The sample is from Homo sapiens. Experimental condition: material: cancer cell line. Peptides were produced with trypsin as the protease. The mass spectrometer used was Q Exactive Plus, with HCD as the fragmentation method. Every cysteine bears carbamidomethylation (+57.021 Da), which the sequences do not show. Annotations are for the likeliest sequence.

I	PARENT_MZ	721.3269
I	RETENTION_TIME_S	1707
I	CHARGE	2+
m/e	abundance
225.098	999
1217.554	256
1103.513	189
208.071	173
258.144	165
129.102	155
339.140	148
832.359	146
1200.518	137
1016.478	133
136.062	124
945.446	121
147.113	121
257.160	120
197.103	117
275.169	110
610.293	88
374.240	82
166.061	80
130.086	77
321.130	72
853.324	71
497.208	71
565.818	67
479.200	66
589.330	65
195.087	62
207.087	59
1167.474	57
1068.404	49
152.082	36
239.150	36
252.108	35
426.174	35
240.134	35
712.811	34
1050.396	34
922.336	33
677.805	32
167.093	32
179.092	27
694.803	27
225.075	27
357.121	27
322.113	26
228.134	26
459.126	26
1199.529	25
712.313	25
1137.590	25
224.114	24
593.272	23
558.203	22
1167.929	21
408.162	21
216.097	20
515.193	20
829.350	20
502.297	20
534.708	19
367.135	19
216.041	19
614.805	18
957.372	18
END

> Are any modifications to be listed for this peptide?
Yes. Modification entry: phosphorylation on Y7.

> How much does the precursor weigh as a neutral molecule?
Mass (neutral) 1440.639 Da, computed as (m/z − 1.00728) × 2.

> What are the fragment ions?
y1+ 147.11, y2+ 275.17, y3+ 374.24, y4+ 502.30, y5+ 589.33, y6+ 832.36, y7+ 945.45, y8+ 1016.48, y9+ 1103.51, y10+ 1217.55, y11++ 677.81, b2+ 225.10, b3+ 339.14, b4+ 426.17, b5+ 497.21, b6+ 610.29, b7+ 853.32, b9+ 1068.40, b9++ 534.71, b10+ 1167.47, y1-H2O+ 129.10, y1-NH3+ 130.09, y2-H2O+ 257.16, y2-NH3+ 258.14, y10-NH3+ 1200.52, b2-H2O+ 207.09, b3-H2O+ 321.13, b3-NH3+ 322.11, b4-H2O+ 408.16, b5-H2O+ 479.20, b6-NH3+ 593.27, b8-H2O+ 922.34, b9-H2O+ 1050.40, a2+ 197.10, prec-H2O++ 712.31, prec-NH3++ 712.81, internal-SQ 216.10, internal-HN-CO 224.11, internal-QV 228.13, internal-HN 252.11, internal-LY[Phospho] 357.12, internal-Y[Phospho]SQ 459.13, internal-SALY[Phospho] 515.19, immonium Y(ph) 216.04

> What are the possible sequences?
{"SHNSALY[Phospho]SQVQK": "secure"}

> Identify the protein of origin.
Docking protein 1 (DOK1, Q99704), residues 443 to 454.

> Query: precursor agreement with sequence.
Referenced to the computed m/z of 721.3272, the error is -0.4 ppm.

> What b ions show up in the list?
b2, b3, b4, b5, b6, b7, b9 and b10.

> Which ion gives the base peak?
m/z 225.098 is assigned as b2+, that is, the first 2 residues (SH), charge 1+.